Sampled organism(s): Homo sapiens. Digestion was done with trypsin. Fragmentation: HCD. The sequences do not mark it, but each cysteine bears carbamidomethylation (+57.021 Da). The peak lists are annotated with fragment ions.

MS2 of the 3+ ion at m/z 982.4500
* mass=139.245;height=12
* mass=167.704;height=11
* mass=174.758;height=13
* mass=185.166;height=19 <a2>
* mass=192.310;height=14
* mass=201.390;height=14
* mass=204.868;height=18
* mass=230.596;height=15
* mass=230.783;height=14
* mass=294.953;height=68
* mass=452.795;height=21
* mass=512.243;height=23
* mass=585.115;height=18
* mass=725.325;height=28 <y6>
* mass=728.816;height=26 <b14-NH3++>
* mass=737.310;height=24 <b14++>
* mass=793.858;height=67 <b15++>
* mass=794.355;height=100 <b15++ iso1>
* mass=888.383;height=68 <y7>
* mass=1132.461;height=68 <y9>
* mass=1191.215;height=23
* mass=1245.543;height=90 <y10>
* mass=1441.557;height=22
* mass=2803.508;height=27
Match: VITNFDSGHDTDGNLIIDEYYDNTGR at M+1
Conf.: 50%
Also possible: another sequence or form (50%)